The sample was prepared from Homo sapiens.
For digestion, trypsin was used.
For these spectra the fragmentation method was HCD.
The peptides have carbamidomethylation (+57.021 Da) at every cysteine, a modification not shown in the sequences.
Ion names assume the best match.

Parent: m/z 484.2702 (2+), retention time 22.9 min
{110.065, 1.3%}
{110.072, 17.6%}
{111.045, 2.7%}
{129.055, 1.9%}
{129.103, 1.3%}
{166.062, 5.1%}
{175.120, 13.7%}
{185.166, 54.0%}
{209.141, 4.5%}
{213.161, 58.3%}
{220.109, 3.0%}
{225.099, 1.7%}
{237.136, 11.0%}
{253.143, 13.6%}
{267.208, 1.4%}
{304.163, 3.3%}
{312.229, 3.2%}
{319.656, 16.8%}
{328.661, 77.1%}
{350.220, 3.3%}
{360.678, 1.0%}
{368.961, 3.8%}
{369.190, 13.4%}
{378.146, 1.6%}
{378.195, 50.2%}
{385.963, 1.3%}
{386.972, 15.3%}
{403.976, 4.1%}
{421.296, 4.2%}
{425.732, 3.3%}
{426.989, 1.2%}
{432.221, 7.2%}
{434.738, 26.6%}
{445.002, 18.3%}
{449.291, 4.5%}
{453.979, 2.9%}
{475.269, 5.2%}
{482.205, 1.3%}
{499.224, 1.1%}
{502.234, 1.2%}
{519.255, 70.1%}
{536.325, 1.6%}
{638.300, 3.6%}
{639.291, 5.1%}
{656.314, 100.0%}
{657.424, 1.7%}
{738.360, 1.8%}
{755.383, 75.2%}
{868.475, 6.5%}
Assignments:
- 110.072: immonium H
- 175.120: y1
- 185.166: a2
- 209.141: internal-VH-CO
- 213.161: b2
- 225.099: internal-HS
- 237.136: internal-VH
- 304.163: y2
- 312.229: b3
- 319.656: y5-H2O^2
- 328.661: y5^2
- 350.220: internal-LVH
- 369.190: y6-H2O^2
- 378.195: y6^2
- 421.296: a4
- 425.732: y7-H2O^2
- 432.221: y3
- 434.738: y7^2
- 449.291: b4
- 475.269: prec-H2O^2
- 482.205: internal-HSQE
- 519.255: y4
- 536.325: b5
- 638.300: y5-H2O
- 639.291: y5-NH3
- 656.314: y5
- 738.360: y6-NH3
- 755.383: y6
- 868.475: y7
Interpretation: VLVHSQER (0.99)
PTMs: none
Chemical formula: C41H70N14O13
Calculated monoisotopic mass: 966.5247 Da
Explained intensity: 89%
Backbone bonds with an ion: 7 of 7
Observed mass: 966.526 Da